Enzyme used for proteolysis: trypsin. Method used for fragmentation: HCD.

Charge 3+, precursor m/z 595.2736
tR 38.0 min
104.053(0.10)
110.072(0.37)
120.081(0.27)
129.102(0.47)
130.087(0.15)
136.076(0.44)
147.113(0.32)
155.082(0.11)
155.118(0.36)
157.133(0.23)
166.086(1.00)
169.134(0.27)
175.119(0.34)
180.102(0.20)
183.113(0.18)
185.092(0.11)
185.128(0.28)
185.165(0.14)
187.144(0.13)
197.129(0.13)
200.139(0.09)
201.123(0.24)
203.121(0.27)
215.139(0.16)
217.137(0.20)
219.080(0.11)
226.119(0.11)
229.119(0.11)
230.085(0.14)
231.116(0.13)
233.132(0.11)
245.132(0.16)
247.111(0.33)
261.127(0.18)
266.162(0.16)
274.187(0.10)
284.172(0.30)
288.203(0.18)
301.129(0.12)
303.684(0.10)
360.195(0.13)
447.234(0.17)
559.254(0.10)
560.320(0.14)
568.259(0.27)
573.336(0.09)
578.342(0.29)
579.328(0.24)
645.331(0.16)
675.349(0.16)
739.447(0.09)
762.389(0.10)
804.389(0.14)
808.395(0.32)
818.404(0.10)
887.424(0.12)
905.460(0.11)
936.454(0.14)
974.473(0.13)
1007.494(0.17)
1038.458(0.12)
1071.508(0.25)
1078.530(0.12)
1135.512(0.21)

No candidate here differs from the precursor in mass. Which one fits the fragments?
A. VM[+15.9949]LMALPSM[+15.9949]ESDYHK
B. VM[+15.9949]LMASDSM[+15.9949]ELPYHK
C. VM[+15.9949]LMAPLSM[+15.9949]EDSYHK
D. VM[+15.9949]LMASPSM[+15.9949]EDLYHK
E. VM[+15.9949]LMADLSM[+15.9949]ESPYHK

D

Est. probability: 95%
Peak identities:
mz,ion
147.113,y1
284.172,y2
447.234,y3
560.320,y4
675.349,y5
804.389,y6
1038.458,y8
1135.512,y9
568.259,y9(2+)
247.111,b2
360.195,b3
129.102,y1-H2O
130.087,y1-NH3
266.162,y2-H2O
887.424,y7-CH4SO
1071.508,y9-CH4SO
559.254,y9-H2O(2+)
183.113,b2-CH4SO
104.053,immonium M
110.072,immonium H
136.076,immonium Y